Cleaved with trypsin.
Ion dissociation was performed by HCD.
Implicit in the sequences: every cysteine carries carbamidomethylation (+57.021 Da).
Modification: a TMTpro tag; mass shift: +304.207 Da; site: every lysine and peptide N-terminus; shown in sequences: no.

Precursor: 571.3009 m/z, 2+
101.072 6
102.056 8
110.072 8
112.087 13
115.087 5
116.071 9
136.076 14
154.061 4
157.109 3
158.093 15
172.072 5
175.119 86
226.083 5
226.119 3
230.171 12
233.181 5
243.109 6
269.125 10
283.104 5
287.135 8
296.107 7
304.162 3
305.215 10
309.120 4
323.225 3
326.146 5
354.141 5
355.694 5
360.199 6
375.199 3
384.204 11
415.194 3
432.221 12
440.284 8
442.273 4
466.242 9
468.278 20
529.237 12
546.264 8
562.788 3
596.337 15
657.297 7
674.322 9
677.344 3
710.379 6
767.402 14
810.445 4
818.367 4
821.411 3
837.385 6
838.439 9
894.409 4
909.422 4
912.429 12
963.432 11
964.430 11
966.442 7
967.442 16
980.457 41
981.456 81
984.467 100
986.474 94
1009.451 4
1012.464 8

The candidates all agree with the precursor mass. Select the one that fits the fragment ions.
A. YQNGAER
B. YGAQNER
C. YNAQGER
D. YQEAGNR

YQNGAER, labeled A. Number of matched b and y ions: 11 for A, 7 for B, 5 for C and 5 for D.

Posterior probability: 0.99
Matched peaks: 101.072 [Q immonium] | 102.056 [E immonium] | 112.087 [R-NH3 immonium] | 136.076 [Y immonium] | 157.109 [y1-H2O] | 158.093 [y1-NH3] | 175.119 [y1] | 243.109 [internal-NGA] | 287.135 [y2-NH3] | 304.162 [y2] | 305.215 [whole tag] | 375.199 [y3] | 415.194 [y4-NH3] | 432.221 [y4] | 440.284 [a1] | 468.278 [b1] | 529.237 [y5-NH3] | 546.264 [y5] | 562.788 [parent-NH3++] | 596.337 [b2] | 657.297 [y6-NH3] | 674.322 [y6] | 710.379 [b3] | 767.402 [b4] | 810.445 [a5] | 821.411 [b5-NH3] | 838.439 [b5]